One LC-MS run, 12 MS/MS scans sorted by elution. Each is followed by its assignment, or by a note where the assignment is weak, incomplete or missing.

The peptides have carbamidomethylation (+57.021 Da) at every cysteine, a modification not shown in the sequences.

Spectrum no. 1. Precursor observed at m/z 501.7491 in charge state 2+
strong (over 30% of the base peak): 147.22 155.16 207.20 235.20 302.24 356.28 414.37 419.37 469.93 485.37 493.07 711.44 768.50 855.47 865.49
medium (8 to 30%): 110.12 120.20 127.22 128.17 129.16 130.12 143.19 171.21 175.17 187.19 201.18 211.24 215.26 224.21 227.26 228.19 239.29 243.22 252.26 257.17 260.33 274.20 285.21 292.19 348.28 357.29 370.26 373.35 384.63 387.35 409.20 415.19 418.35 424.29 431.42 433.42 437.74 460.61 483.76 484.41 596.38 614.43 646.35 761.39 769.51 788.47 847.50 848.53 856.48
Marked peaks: 147.22 = y1 +K, 260.33 = y2 +L, 357.29 = y3 +P, 414.37 = y4 +G, 485.37 = y5 +A, 614.43 = y6 +E, 711.44 = y7 +P, 356.28 = y7^2, 768.50 = y8 +G, 855.47 = y9 +S, 235.20 = b2 +M(ox)S, 292.19 = b3 +G, 646.35 = b7, 129.16 = y1-H2O, 596.38 = y6-H2O, 274.20 = b3-H2O, 120.20 = a1, 207.20 = a2, 243.22 = y2-NH3 or y5^2, 493.07 = p-H2O^2, 415.19 = y4 iso1, 769.51 = y8 iso1
Ranked matches:
1. M(ox)SGPEAGPLK	99%
Modified residues: oxidation on M1 | Molecular formula: C42H71N11O15S | Calculated mass: 1001.4852 Da

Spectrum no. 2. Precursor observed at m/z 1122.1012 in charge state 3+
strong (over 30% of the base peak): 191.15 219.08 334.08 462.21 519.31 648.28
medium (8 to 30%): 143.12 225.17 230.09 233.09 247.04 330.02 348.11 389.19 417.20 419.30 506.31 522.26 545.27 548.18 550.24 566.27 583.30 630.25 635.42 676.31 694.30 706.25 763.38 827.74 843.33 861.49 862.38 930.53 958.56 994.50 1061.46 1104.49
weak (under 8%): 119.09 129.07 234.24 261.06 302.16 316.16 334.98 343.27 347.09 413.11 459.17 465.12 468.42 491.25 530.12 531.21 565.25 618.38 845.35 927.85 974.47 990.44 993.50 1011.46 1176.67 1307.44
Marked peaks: 348.11 = y3 +NSK, 419.30 = y4 +A, 506.31 = y5 +S, 635.42 = y6 +E, 706.25 = y7 +A, 843.33 = y8 +H, 930.53 = y9 +S, 531.21 = y10^2 +M, 1176.67 = y11 +D, 1307.44 = y12 +M, 974.47 = y18^2, 219.08 = b2 +SM, 334.08 = b3 +D, 465.12 = b4 +M, 233.09 = b4^2, 566.27 = b5 +T, 694.30 = b6 +Q, 129.07 = y1-H2O, 330.02 = y3-H2O, 618.38 = y6-NH3, 316.16 = b3-H2O, 548.18 = b5-H2O, 676.31 = b6-H2O, 191.15 = a2, 1061.46 = y10 or y20^2
Ranked matches:
1. SMDMTQPEGEHSSHEGMEGMDMSHAESANSK	99%
Modified residues: none | Molecular formula: C130H202N40O55S5 | Calculated mass: 3363.2843 Da

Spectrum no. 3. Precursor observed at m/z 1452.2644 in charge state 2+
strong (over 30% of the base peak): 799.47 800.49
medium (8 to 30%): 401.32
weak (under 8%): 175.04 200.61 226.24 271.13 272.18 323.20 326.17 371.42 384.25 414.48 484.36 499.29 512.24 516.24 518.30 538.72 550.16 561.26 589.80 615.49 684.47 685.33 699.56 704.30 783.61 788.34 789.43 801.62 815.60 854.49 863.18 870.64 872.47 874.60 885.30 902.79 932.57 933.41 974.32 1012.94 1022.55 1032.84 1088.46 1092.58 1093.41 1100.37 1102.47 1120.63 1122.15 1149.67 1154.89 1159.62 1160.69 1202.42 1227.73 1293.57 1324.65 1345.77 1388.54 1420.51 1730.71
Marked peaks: 870.64 = b8, 1092.58 = a10, 799.47 = y7 or b7
Ranked matches:
1. IVQKDNTAHLNVGREDWQLPVPM(ox)VK	50%
2. PLHGDRLM(ox)IISNGAAPAALALDELWSR	15%
3. something unlisted	35%
More than one sequence is compatible with the scan.

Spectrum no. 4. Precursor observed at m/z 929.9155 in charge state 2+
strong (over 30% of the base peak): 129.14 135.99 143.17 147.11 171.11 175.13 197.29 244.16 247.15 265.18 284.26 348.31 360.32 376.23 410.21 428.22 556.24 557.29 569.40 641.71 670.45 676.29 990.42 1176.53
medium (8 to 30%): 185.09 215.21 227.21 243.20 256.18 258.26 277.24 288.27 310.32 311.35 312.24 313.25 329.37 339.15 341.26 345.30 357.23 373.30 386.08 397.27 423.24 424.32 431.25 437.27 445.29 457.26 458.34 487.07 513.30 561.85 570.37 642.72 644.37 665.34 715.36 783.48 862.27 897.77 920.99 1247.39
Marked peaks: 147.11 = y1 +K, 376.23 = y4 +GGD, 676.29 = y7 +NAD, 862.27 = y9 +AD, 990.42 = y11 +GA, 1176.53 = y12 +W, 265.18 = b2 +YT, 428.22 = b3 +Y, 129.14 = y1-H2O, 244.16 = y2-H2O, 247.15 = b2-H2O, 410.21 = b3-H2O, 665.34 = b6-H2O, 513.30 = a4, 920.99 = p-H2O^2
Ranked matches:
1. YTYLAAWGAADNADGGDK	99%
Modified residues: none | Molecular formula: C82H115N21O29 | Calculated mass: 1857.8170 Da

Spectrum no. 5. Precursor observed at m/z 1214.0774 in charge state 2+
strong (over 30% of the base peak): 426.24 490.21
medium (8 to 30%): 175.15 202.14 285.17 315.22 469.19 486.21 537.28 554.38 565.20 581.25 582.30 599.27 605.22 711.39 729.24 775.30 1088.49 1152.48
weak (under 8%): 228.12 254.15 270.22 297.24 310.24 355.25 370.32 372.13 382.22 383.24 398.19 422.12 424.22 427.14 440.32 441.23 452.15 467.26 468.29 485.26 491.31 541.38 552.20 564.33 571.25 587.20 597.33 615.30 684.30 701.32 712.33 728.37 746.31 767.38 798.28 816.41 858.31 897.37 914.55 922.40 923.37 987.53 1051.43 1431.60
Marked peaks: 175.15 = y1 +R, 490.21 = y4 +PAM(ox), 605.22 = y5 +D, 775.30 = y7 +GI, 922.40 = y8 +M(ox), 1051.43 = y9 +E, 1152.48 = y10 +T, 202.14 = b2 +NS, 315.22 = b3 +L, 372.13 = b4 +G, 486.21 = b5 +N, 599.27 = b6 +L, 746.31 = b7 +F, 587.20 = y5-H2O, 701.32 = y6-NH3, 297.24 = b3-H2O, 355.25 = b4-NH3, 468.29 = b5-H2O, 469.19 = b5-NH3, 581.25 = b6-H2O, 582.30 = b6-NH3, 728.37 = b7-H2O, 729.24 = b7-NH3, 816.41 = b8-NH3, 914.55 = b9-H2O, 571.25 = a6, 491.31 = y4 iso1
Ranked matches:
1. NSLGNLFSVETLTEM(ox)GIDPAM(ox)R	99%
Modified residues: oxidation on M15 and oxidation on M21 | Molecular formula: C102H167N27O37S2 | Calculated mass: 2426.1458 Da

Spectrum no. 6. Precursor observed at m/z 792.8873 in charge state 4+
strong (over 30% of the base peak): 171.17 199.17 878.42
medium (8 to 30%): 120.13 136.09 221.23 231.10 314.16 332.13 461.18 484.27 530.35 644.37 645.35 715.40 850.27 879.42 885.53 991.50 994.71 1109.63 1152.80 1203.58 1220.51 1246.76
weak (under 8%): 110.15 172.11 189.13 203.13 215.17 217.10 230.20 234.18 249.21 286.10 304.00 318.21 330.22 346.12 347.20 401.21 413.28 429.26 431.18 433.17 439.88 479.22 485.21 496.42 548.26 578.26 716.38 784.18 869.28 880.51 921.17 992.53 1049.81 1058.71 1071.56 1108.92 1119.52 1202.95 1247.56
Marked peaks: 234.18 = y2 +SK, 347.20 = y3 +L, 484.27 = y4 +H, 644.37 = y5 +C, 715.40 = y6 +A, 878.42 = y7 +Y, 439.88 = y7^2, 991.50 = y8 +L, 496.42 = y8^2, 1119.52 = y9 +Q, 1220.51 = y10 +T, 850.27 = y14^2, 885.53 = y15^2 +A, 921.17 = y16^2 +A, 994.71 = y17^2 +F, 1058.71 = y18^2 +Q, 1152.80 = y20^2 +ST, 1246.76 = y22^2 +ST, 199.17 = b2 +VV, 314.16 = b3 +D, 429.26 = b4 +D, 530.35 = b5 +T, 217.10 = y2-NH3, 330.22 = y3-NH3, 171.17 = a2, 286.10 = a3, 401.21 = a4, 1203.58 = y10-NH3 or y21^2, 110.15 = imm(H), 120.13 = imm(F), 136.09 = imm(Y), 485.21 = y4 iso1, 645.35 = y5 iso1, 716.38 = y6 iso1, 879.42 = y7 iso1, 992.53 = y8 iso1
Ranked matches:
1. VVDDTFSTSTQFAAHEVLTQLYACHLSK	99%
Modified residues: only the fixed ones | Molecular formula: C140H214N36O46S | Calculated mass: 3167.5234 Da

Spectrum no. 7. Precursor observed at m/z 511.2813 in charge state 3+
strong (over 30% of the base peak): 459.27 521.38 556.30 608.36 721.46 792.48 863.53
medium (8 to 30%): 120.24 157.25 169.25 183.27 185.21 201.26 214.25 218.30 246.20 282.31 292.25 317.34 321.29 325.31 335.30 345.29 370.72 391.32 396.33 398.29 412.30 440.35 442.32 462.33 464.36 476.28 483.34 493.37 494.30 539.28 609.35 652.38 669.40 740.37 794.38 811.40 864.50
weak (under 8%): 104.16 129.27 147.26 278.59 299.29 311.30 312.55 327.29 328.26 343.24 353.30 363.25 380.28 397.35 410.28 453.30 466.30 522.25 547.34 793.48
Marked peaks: 147.26 = y1 +K, 218.30 = y2 +A, 317.34 = y3 +V, 464.36 = y4 +F, 521.38 = y5 +G, 608.36 = y6 +S, 721.46 = y7 +L, 792.48 = y8 +A, 863.53 = y9 +A, 246.20 = b2 +MN, 345.29 = b3 +V, 459.27 = b4 +N, 556.30 = b5 +P, 669.40 = b6 +L, 740.37 = b7 +A, 370.72 = b7^2, 811.40 = b8 +A, 299.29 = y3-H2O, 327.29 = b3-H2O, 539.28 = b5-NH3, 652.38 = b6-NH3, 120.24 = imm(F), 522.25 = y5 iso1, 609.35 = y6 iso1, 864.50 = y9 iso1
Ranked matches:
1. MNVNPLAALSGFVAK	99%
Modified residues: none | Molecular formula: C69H114N18O19S | Calculated mass: 1530.8228 Da

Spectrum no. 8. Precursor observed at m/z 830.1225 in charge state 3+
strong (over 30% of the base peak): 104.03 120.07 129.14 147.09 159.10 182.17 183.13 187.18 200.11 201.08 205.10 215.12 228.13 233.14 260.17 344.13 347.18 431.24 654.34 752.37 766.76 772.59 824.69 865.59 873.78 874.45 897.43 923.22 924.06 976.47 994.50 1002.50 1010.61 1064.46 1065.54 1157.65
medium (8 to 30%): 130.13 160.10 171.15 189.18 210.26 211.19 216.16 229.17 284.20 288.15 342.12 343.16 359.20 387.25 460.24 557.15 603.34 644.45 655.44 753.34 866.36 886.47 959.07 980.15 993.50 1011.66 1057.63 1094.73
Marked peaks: 288.15 = y2 +LR, 644.45 = y5 +KVE, 766.76 = y13^2, 873.78 = y15^2 +TL, 189.18 = b2 +ST, 865.59 = b16^2, 171.15 = b2-H2O, 284.20 = b3-H2O, 923.22 = y16^2 or b17^2, 1157.65 = b11 or b21^2
Ranked matches:
1. STLDNLVTLSIDKIDTDKVELR	90%
Modified residues: none | Molecular formula: C107H186N28O39 | Calculated mass: 2487.3432 Da

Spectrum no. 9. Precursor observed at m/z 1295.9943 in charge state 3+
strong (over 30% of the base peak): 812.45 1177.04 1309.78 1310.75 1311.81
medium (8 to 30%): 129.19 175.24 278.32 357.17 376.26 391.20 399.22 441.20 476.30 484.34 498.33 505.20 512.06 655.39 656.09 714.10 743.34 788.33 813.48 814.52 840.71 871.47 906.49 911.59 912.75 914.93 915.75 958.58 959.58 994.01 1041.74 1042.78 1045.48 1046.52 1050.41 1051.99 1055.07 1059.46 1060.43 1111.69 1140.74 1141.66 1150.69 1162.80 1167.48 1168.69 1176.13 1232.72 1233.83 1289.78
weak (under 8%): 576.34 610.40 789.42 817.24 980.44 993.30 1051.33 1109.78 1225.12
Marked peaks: 812.45 = y7, 911.59 = y8 +V, 1111.69 = y10 +AE, 1309.78 = y12 +PT, 655.39 = y12^2, 391.20 = b4, 788.33 = b7 +LFH, 1045.48 = b9 +TR, 914.93 = b16^2, 958.58 = b17^2 +S, 1059.46 = b19^2 +SN, 1140.74 = b20^2 +Y, 1176.13 = b21^2 +A, 1232.72 = b22^2 +L, 871.47 = b8-H2O, 789.42 = b7 iso1, 813.48 = y7 iso1, 912.75 = y8 iso1, 1046.52 = b9 iso1, 1310.75 = y12 iso1
Ranked matches:
1. FAGDLFHTRPLEEEADSSNYALIPTAEVPLTNLVR	90%
Modified residues: none | Molecular formula: C174H269N45O56 | Calculated mass: 3884.9585 Da

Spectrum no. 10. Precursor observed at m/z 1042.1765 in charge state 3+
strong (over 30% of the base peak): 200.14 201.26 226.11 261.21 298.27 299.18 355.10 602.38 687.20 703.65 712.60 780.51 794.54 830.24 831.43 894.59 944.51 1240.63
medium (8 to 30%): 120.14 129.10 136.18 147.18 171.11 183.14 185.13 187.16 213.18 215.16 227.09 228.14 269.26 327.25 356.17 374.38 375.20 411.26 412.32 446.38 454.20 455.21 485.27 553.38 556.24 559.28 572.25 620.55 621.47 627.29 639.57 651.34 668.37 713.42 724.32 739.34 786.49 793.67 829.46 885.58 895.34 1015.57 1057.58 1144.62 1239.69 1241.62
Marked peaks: 147.18 = y1 +K, 572.25 = y6, 687.20 = y7 +D, 786.49 = y8 +V, 885.58 = y9 +V, 1239.69 = y12 +PQE, 620.55 = y12^2, 215.16 = b2 +VD, 712.60 = b12^2, 829.46 = b14^2 +YA, 553.38 = b14^3, 780.51 = b20^3, 129.10 = y1-H2O, 200.14 = y2-H2O, 411.26 = b4-H2O, 187.16 = a2, 136.18 = imm(Y)
Ranked matches:
1. VDTIEDHIM(ox)HSEYAEVPQEVVDAVLAAK	90%
Modified residues: oxidation on M9 | Molecular formula: C136H214N34O48S | Calculated mass: 3123.5070 Da

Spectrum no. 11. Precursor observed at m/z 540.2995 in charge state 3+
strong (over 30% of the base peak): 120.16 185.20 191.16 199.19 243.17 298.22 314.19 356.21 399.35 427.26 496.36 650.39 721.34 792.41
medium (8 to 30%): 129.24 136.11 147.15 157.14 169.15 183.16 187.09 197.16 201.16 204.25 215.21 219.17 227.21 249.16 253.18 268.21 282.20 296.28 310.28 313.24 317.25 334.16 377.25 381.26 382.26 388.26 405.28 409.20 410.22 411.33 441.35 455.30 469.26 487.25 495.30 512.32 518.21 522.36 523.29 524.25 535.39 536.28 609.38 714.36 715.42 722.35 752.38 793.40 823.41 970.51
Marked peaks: 147.15 = y1 +K, 204.25 = y2 +G, 317.25 = y3 +L, 388.26 = y4 +A, 535.39 = y5 +F, 268.21 = y5^2, 650.39 = y6 +D, 721.34 = y7 +A, 792.41 = y8 +A, 219.17 = b2 +FA, 714.36 = b7, 187.09 = y2-NH3, 191.16 = a2, 120.16 = imm(F), 715.42 = b7 iso1, 722.35 = y7 iso1
Ranked matches:
1. FAPVLGEIAADFALGK	99%
Modified residues: none | Molecular formula: C77H119N17O21 | Calculated mass: 1617.8766 Da

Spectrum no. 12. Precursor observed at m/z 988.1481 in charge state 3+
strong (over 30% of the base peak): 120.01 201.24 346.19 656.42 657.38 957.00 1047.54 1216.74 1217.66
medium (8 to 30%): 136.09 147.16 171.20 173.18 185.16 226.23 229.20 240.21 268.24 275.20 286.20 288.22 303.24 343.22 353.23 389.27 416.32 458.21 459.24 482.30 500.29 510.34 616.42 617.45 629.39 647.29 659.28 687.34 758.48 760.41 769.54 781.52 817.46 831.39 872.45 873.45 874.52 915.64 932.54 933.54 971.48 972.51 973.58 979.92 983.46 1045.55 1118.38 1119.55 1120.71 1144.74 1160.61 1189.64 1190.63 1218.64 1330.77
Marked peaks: 147.16 = y1 +K, 275.20 = y3 +AG, 346.19 = y4 +A, 687.34 = y7 +DLI, 758.48 = y8 +A, 872.45 = y9 +N, 971.48 = y10 +V, 1189.64 = y12 +AF, 171.20 = b2 +AV, 343.22 = b4 +TA, 458.21 = b5 +D, 972.51 = b9, 781.52 = b14^2, 1144.74 = y21-H2O^2, 629.39 = a7, 120.01 = imm(F)
Ranked matches:
1. AVTADQAEWDTDEEVLAFVNADLIAAGK	99%
Modified residues: none | Molecular formula: C130H200N32O47 | Calculated mass: 2961.4244 Da

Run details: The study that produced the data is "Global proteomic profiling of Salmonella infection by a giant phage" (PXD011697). The sample is from Salmonella phage SPN3US. Sample details: material: cells; medium: M9CA medium with glucose. Protease: trypsin. Which instrument? Orbitrap Fusion Lumos. Fragments were measured at unit resolution, so match them within 0.5 m/z.